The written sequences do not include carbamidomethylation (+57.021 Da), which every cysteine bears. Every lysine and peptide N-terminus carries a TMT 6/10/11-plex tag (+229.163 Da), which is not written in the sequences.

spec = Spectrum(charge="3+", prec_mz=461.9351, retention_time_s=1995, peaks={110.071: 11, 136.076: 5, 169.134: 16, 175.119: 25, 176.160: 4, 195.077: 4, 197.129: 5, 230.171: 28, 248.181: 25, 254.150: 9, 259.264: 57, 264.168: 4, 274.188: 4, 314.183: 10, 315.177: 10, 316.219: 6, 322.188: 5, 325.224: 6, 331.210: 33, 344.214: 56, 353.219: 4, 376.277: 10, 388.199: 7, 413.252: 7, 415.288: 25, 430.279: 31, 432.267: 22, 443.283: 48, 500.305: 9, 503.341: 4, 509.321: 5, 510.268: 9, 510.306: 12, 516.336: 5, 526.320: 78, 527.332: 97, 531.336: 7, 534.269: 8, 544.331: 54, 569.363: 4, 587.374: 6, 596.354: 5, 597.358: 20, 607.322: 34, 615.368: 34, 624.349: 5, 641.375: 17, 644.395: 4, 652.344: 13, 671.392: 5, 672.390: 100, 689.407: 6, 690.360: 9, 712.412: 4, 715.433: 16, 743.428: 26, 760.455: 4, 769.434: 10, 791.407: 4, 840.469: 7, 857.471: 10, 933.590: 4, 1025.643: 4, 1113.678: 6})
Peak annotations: 175.119 -> y1+, 274.188 -> y2+, 331.210 -> y3+, 430.279 -> y4+, 527.332 -> y5+, 264.168 -> y5++, 641.375 -> y6+, 712.412 -> y7+, 769.434 -> y8+, 840.469 -> y9+, 344.214 -> b1+, 443.283 -> b2+, 544.331 -> b3+, 615.368 -> b4+, 672.390 -> b5+, 743.428 -> b6+, 857.471 -> b7+, 314.183 -> y3-NH3+, 413.252 -> y4-NH3+, 510.306 -> y5-NH3+, 624.349 -> y6-NH3+, 526.320 -> b3-H2O+, 597.358 -> b4-H2O+, 316.219 -> a1+, 415.288 -> a2+, 516.336 -> a3+, 587.374 -> a4+, 644.395 -> a5+, 715.433 -> a6+, 169.134 -> internal-PV-CO, 197.129 -> internal-PV, 254.150 -> internal-PVG, 353.219 -> internal-PVGV, 230.171 -> tag ion
Possible sequences:
#1 NVTAGANPVGVR	0.99
Modifications: only the fixed ones; Calculated mass: 1382.7833 Da; Precursor error: +0.1 ppm; Bond coverage: 11 of 11; Residues the ladder does not order: none

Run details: This sample is of Bacillus subtilis PY79 origin. Conditions of this sample: strain: PY79; material: mature spores; extract: high pH reversed-phase peptide fraction; fraction: 4. Digestion enzyme: trypsin. Which instrument? Orbitrap Fusion.